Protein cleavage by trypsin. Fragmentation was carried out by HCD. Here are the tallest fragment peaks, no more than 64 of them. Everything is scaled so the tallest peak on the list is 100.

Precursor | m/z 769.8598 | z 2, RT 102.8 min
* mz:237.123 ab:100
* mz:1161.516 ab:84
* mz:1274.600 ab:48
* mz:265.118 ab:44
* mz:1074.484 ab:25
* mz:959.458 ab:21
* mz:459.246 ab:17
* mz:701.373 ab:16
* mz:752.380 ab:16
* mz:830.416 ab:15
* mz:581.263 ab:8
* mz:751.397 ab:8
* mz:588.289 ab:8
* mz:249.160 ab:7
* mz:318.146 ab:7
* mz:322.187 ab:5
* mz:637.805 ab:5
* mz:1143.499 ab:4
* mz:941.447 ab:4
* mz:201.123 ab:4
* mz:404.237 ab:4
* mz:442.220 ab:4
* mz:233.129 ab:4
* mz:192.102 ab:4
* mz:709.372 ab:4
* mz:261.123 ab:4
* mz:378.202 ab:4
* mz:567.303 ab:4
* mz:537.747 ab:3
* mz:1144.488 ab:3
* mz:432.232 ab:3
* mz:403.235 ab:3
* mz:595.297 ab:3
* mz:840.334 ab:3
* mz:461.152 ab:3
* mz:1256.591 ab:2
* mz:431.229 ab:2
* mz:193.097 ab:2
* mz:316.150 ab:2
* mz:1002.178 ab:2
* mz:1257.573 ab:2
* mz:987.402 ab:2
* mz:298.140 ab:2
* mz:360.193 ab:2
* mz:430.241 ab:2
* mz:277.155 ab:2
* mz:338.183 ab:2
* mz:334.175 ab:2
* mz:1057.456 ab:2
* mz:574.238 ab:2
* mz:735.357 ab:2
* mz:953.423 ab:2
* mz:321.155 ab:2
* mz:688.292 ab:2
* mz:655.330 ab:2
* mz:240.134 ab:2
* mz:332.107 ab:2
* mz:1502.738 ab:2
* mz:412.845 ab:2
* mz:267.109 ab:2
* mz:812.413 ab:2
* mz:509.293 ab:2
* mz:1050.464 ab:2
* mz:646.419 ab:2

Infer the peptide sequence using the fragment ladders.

Since the precursor at m/z 769.8598 has charge 2+, its neutral mass is 1537.705 Da.

y series | from C-terminus | start H2O + H+ (19.018):
y2 322.187: +303.169 = a gap that could be F + R
y3 459.246: +137.059 = H
y4 588.289: +129.043 = E
y5 701.373: +113.084 = L/I
y6 830.416: +129.043 = E
y7 959.458: +129.042 = E
y8 1074.484: +115.026 = D
y9 1161.516: +87.032 = S
y10 1274.600: +113.084 = L/I
Gap from the last y ion to MH+: 264.11 = a gap that could be T + Y

With a proton (1.007) as the starting point, the b ladder from the N-terminus reads:
b2 265.118: +264.111 = a gap that could be T + Y
b3 378.202: +113.084 = L/I

Result: [264.111]LSDEELEH[303.169], incomplete where a mass is shown. Read L as L or I.

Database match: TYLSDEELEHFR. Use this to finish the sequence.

264.111 = TY (calculated 264.111)
303.169 = FR (calculated 303.170)
Peptide mass: 1537.705 Da (calculated).

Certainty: confident, 99%
Peaks accounted for:
237.123: a2
1161.516: y9
1274.600: y10
265.118: b2
1074.484: y8
959.458: y7
459.246: y3
701.373: y5
830.416: y6
581.263: y9++
588.289: y4
249.160: YL-CO internal
322.187: y2
637.805: y10++
1143.499: y9-H2O
941.447: y7-H2O
201.123: LS internal
442.220: y3-NH3
378.202: b3
537.747: y8++
1144.488: y9-NH3
461.152: SDEE internal
1256.591: y10-H2O
316.150: LSD internal
1257.573: y10-NH3
298.140: LSD-H2O internal
360.193: b3-H2O
277.155: YL internal
1057.456: y8-NH3
332.107: SDE internal
267.109: EH internal
812.413: y6-H2O